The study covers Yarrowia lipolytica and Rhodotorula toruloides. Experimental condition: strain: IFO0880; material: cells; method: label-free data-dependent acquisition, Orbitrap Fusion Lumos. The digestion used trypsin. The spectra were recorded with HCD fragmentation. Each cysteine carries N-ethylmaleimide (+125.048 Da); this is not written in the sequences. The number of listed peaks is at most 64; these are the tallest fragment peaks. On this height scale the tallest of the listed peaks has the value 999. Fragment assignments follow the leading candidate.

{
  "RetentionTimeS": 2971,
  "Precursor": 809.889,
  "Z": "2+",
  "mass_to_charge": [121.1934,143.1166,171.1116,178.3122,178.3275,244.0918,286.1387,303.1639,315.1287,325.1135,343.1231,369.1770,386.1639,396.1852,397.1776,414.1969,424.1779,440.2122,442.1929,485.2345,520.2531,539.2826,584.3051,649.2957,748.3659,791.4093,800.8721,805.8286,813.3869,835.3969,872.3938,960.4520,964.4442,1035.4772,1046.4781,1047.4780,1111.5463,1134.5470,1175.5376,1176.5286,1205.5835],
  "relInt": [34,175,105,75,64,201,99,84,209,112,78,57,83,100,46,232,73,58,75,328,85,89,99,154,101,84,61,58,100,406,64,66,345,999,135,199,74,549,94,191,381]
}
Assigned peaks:
mz,ion
520.2531,y5
649.2957,y6 +E
748.3659,y7 +V
835.3969,y8 +S
964.4442,y9 +E
1035.4772,y10 +A
1134.5470,y11 +V
1205.5835,y12 +A
171.1116,b2 +AV
286.1387,b3 +D
414.1969,b4 +Q
485.2345,b5 +A
584.3051,b6 +V
396.1852,b4-H2O
397.1776,b4-NH3
143.1166,a2
244.0918,internal-DQ
315.1287,internal-DQA
Shortlist: {"AVDQAVAESVENGMAK": "99%"}
Formula: C66H111N19O26S
Calculated monoisotopic mass: 1617.7668 Da
Matched intensity: 70%
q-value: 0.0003
Order not fixed by the main ion series: A1-V2, N12-K16